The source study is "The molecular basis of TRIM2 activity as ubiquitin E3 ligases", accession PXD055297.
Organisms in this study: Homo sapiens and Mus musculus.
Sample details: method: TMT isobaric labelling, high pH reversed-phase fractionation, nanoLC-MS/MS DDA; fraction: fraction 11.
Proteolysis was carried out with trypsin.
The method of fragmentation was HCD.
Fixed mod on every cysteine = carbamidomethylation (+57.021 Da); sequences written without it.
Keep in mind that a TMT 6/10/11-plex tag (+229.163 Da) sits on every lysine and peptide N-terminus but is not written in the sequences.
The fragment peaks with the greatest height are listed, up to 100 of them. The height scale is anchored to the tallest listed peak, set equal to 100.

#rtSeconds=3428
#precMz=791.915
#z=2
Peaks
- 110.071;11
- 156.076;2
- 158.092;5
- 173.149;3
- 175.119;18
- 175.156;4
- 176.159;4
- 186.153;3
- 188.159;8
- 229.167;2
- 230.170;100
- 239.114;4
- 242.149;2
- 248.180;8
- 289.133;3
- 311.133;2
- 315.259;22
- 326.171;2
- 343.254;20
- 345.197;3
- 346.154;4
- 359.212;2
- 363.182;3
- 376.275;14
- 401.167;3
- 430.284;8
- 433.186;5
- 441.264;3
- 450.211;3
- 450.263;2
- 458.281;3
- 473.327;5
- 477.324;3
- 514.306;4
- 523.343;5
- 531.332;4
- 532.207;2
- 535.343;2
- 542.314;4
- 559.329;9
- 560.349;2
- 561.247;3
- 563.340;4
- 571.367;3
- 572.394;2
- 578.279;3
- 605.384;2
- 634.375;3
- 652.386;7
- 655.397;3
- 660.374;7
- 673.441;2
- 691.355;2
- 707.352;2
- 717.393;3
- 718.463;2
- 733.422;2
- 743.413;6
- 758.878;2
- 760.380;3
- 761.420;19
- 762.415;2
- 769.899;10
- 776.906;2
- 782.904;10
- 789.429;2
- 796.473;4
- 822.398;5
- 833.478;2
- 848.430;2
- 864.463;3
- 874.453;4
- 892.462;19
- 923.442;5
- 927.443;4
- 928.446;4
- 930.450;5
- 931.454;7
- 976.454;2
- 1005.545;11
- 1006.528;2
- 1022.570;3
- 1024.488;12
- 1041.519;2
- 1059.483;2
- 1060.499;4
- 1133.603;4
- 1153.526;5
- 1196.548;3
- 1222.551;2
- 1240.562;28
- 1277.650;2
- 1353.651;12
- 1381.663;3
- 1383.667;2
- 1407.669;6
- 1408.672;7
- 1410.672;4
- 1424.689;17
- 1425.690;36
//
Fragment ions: 158.092 (y1-NH3+) | 175.119 (y1+) | 230.170 (intact tag) | 289.133 (y2-NH3+) | 315.259 (a1+) | 343.254 (b1+) | 346.154 (y3-NH3+) | 363.182 (y3+) | 430.284 (b2+) | 433.186 (y4-NH3+) | 450.211 (y4+) | 531.332 (a3+) | 559.329 (b3+) | 561.247 (y5-NH3+) | 660.374 (b4+) | 691.355 (y6+) | 733.422 (a5+) | 743.413 (b5-H2O+) | 761.420 (b5+) | 782.904 (p-H2O++) | 822.398 (y7+) | 864.463 (a6+) | 874.453 (b6-H2O+) | 892.462 (b6+) | 923.442 (y8+) | 1005.545 (b7+) | 1024.488 (y9+) | 1133.603 (b8+) | 1153.526 (y10+) | 1222.551 (y11-H2O+) | 1240.562 (y11+) | 1277.650 (b10+)
Peptide: ISETTMLQSGMR 90%
Molecular formula: C62[13C]4H116N17[15N]O22S2 | Calculated monoisotopic mass: 1581.8058 Da | Bonds covered: 11 of 11 | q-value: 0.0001 | From protein: Afadin (Afdn, Q9QZQ1) | Location: 477-488 | Species: Mus musculus | Order taken from the database: none